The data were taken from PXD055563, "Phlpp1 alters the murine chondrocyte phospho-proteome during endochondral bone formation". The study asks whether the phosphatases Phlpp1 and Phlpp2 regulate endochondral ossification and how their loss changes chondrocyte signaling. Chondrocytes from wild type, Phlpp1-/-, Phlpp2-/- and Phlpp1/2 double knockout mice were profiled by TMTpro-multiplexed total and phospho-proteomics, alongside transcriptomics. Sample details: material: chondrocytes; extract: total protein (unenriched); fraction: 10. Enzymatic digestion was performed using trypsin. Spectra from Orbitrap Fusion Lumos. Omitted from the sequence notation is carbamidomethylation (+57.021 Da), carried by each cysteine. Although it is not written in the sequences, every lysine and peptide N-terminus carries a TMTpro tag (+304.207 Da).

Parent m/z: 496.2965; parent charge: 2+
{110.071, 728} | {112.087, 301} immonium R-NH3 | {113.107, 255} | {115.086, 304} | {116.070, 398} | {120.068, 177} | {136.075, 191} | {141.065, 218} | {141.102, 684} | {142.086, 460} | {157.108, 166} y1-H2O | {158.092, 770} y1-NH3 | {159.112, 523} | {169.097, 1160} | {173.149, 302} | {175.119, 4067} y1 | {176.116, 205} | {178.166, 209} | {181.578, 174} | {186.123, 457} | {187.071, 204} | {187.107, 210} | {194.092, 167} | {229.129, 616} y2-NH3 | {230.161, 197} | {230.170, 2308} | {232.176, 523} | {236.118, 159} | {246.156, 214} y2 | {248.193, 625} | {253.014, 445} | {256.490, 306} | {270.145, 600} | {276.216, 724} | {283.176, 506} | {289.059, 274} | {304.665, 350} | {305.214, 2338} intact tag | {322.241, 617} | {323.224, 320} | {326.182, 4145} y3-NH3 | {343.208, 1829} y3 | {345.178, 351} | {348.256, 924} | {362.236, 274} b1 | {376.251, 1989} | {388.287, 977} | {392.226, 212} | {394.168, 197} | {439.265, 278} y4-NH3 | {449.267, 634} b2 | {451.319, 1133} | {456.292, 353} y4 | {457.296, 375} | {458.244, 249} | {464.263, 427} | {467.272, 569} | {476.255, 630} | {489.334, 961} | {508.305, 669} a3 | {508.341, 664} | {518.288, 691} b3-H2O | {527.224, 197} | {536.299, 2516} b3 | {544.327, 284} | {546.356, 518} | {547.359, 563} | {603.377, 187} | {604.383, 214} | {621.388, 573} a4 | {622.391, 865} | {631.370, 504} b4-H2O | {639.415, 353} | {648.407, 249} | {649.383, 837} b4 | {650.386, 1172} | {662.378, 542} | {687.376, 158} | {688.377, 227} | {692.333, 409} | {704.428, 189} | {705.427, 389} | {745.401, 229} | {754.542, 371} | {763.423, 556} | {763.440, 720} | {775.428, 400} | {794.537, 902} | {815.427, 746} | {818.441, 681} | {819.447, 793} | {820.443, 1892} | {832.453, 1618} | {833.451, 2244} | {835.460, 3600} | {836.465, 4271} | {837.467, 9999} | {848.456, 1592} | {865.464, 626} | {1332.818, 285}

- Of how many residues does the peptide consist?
  7 residues in total.

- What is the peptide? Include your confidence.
  GSSLPAR, very high

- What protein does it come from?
  Basement membrane-specific heparan sulfate proteoglycan core protein (Hspg2, Q05793), residues 2284 to 2290; the same sequence is also encoded elsewhere (other genes: 2).